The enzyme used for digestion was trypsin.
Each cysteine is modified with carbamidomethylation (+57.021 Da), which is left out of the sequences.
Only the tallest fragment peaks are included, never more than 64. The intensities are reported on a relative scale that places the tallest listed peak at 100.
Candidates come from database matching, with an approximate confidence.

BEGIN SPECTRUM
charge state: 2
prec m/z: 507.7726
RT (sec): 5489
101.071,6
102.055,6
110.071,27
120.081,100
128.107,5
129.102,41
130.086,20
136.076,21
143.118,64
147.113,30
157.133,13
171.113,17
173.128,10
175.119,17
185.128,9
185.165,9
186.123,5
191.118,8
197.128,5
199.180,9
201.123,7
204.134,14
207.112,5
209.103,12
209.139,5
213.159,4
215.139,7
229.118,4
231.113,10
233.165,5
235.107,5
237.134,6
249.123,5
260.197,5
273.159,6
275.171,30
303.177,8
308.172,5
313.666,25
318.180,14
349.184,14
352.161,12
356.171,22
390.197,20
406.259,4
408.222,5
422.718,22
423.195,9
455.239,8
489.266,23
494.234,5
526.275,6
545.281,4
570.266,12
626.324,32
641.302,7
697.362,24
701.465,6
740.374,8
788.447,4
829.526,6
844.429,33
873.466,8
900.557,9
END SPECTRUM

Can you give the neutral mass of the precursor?
Evaluating 2 × (m/z − 1.00728) gives 1013.531 Da.

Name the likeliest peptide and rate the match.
{"GIFAHVDAGK": 0.99}

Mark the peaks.
147.113	y1
204.134	y2
275.171	y3
390.197	y4
489.266	y5
626.324	y6
313.666	y6++
697.362	y7
349.184	y7++
844.429	y8
422.718	y8++
171.113	b2
318.180	b3
526.275	b5
740.374	b7
129.102	y1-H2O
130.086	y1-NH3
186.123	y2-H2O
143.118	a2
209.103	int AH
209.139	int HV-CO
237.134	int HV
308.172	int AHV
352.161	int HVD
356.171	int FAH
423.195	int AHVD
455.239	int FAHV
110.071	H immonium
120.081	F immonium

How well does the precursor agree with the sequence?
The mass error is +1.2 ppm, as the calculated m/z is 507.7720.

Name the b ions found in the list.
b2, b3, b5 and b7.

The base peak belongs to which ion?
That peak, m/z 120.081, is F immonium: the immonium ion of phenylalanine.

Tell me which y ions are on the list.
y1, y2, y3, y4, y5, y6, y7 and y8.